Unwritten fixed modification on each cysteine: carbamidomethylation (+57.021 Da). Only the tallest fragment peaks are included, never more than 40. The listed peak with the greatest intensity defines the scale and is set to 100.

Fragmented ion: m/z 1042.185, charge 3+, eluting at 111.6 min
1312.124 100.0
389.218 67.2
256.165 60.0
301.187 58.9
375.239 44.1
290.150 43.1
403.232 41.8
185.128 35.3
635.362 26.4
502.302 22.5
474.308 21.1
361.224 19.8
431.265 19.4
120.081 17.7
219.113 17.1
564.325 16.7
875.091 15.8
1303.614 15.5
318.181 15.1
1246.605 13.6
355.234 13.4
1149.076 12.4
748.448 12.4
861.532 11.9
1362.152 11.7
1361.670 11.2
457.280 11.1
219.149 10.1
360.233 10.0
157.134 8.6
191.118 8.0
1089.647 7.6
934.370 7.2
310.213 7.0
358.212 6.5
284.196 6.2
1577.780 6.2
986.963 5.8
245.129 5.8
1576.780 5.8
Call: IAAFVPNDGCLNYIEENDEVLIAGFGRK (90%)
Modified residues: only the fixed ones | Formula: C139H214N36O44S | Calculated mass: 3123.5335 Da | Bonds covered: 12 of 27 | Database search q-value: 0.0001 | Neutral mass: 3123.533 Da
Fragment ions:
120.081	immonium F
157.134	a2
185.128	b2
191.118	internal AF-CO
219.113	internal AF
256.165	b3
290.150	internal AAF
318.181	y6²⁺
355.234	internal LIAG
360.233	y3
375.239	a4
389.218	internal AAFV
403.232	b4
431.265	y8²⁺
474.308	a5
502.302	b5
564.325	y5
635.362	y6
748.448	y7
861.532	y8
1089.647	y10
1149.076	y20²⁺
1303.614	y23-NH3²⁺
1312.124	y23²⁺
1361.670	y24²⁺
1576.780	y14
1577.780	y14+i

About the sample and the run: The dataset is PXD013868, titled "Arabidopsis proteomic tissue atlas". Organism: Arabidopsis thaliana. Experimental condition: strain: Columbia-0; genotype: wild type. The digest was prepared with trypsin. Note that the data were acquired on Q Exactive HF with HCD fragmentation.